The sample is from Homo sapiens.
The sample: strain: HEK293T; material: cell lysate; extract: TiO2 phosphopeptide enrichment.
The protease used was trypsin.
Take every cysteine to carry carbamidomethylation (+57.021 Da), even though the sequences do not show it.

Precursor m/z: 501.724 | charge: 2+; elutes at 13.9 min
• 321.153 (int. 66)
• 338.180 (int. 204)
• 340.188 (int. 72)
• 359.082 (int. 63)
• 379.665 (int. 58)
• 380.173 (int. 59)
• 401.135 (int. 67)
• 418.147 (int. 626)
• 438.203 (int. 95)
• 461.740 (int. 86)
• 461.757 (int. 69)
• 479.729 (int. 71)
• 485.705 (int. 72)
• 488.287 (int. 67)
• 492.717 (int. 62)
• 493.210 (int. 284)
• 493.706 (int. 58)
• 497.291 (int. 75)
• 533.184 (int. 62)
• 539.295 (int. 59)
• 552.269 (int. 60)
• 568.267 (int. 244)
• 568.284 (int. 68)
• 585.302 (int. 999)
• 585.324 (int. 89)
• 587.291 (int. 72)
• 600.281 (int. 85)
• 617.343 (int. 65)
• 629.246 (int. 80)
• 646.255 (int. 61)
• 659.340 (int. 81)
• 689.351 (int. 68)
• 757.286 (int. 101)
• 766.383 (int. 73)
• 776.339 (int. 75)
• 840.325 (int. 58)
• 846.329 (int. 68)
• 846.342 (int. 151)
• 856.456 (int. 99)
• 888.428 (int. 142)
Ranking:
1. RAELDY(+79.97)R (prob. 0.98)
Modifications: phosphorylation on Y6 | Molecular formula: C39H64N13O16P | Calculated monoisotopic mass: 1001.4332 Da | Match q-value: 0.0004 | Protein match: Tubulin-specific chaperone E (TBCE, Q15813) | Location: 380-386 | Organism: Homo sapiens | Residues whose order the peaks leave open: A2-E3, Y6-R7
Matched peaks:
m/z 418.147: y2
m/z 492.717: precursor-H2O(2+)
m/z 493.210: precursor-NH3(2+)
m/z 533.184: y3
m/z 568.267: b5-NH3
m/z 585.302: b5
m/z 646.255: y4
m/z 757.286: y5-H2O
m/z 846.342: y6